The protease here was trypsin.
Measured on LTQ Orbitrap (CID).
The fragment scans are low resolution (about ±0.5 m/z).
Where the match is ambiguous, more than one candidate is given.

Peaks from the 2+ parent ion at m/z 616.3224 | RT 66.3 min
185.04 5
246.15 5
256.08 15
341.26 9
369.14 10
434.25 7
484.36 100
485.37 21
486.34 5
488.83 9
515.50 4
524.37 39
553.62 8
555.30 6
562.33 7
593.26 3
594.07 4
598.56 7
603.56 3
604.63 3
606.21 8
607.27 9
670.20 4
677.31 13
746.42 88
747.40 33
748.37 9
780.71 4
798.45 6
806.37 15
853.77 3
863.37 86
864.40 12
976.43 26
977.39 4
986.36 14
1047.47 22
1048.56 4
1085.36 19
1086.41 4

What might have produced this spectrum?
AIALGEDQGMVK
Match confidence: very strong

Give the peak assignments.
185.04 b2
246.15 y2
256.08 b3
341.26 a4
369.14 b4
434.25 y4
488.83 y9++
524.37 y10++
555.30 b6
562.33 y5
607.27 parent-H2O++
670.20 b7
677.31 y6
798.45 b8
806.37 y7
863.37 y8
864.40 y8 iso1
976.43 y9
977.39 y9 iso1
986.36 b10
1047.47 y10
1048.56 y10 iso1
1085.36 b11
1086.41 b11 iso1

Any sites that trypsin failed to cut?
No missed cleavages.

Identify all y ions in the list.
y2, y4, y5, y6, y7, y8, y9 and y10.

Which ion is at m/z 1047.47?
m/z 1047.47 represents y10, namely the last 10 residues (ALGEDQGMVK), charge 1+.

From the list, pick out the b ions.
b2, b3, b4, b6, b7, b8, b10 and b11.